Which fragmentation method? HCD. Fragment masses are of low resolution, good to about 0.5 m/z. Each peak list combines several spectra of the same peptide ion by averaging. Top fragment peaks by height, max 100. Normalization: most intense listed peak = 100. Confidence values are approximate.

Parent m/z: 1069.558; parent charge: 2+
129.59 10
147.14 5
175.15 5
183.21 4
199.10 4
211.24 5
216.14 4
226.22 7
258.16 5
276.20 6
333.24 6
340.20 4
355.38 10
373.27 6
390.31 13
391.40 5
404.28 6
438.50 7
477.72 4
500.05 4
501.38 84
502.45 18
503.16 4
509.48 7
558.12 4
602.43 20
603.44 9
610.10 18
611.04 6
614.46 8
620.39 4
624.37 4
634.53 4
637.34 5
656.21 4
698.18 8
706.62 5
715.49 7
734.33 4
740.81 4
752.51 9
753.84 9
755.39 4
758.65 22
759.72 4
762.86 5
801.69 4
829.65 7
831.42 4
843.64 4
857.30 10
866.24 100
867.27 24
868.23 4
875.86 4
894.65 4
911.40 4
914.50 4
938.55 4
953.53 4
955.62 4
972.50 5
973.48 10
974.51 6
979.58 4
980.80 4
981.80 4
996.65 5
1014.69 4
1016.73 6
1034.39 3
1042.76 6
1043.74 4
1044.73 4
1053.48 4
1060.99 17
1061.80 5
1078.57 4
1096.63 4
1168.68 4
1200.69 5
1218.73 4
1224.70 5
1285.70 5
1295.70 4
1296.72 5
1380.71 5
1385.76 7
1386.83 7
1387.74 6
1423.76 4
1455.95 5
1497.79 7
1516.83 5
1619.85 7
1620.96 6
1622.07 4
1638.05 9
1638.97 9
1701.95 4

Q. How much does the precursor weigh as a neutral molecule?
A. First m/z − 1.00728, then × 2: 2137.101 Da.

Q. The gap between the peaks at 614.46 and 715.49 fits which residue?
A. The gap comes to 101.03. The residue that fits is threonine (T), residue mass 101.05.

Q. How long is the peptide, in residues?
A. It has 20 residues.

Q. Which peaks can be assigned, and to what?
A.
y1 147.14
y2 276.20
y3 333.24
y4 404.28
y5 501.38
y6 614.46
y7 715.49
y8 843.64
y9 914.50
y10 1042.76
b2 226.22
b4 438.50
b5 509.48
b7 752.51
b10 1096.63
b11 1224.70
b12 1295.70
b13 1423.76
b15 1638.05
y2-H2O 258.16
b6-NH3 620.39
b10-H2O 1078.57
b15-H2O 1619.85
y5 isotope 502.45
y10 isotope 1043.74
b15 isotope 1638.97

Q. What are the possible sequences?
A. {"KPLVAQDSQEQAQTIPAGEK": "very strong"}

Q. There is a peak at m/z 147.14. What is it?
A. Assignment for m/z 147.14: y1, i.e. the last residue (K), charge 1+.

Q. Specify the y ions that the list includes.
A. y1, y2, y3, y4, y5, y6, y7, y8, y9 and y10.